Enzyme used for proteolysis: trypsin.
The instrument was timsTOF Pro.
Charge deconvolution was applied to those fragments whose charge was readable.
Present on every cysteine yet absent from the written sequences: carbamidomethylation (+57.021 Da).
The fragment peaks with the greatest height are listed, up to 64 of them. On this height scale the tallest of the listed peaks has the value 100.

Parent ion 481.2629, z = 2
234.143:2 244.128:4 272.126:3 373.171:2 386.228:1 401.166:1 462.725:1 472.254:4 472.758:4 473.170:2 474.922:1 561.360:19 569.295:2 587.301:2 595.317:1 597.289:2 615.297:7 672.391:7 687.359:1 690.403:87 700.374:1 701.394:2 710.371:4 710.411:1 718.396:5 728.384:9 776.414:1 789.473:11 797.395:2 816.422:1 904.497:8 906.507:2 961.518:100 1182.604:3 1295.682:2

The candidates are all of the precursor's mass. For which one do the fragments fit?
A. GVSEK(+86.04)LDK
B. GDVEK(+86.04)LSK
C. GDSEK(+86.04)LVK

Answer: B
Per candidate, the matched b and y ions number 6 for A, 9 for B and 2 for C.

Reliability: strong, 90%
Fragment annotation: 961.518 = prec, 690.403 = y5, 561.360 = y4, 789.473 = y6, 728.384 = b6, 904.497 = y7, 672.391 = y5-H2O, 615.297 = b5, 472.758 = prec-H2O(2+) isotope, 472.254 = prec-H2O(2+), 710.371 = b6-H2O, 244.128 = a3, 272.126 = b3, 587.301 = a5, 373.171 = a4, 597.289 = b5-H2O, 234.143 = y2, 401.166 = b4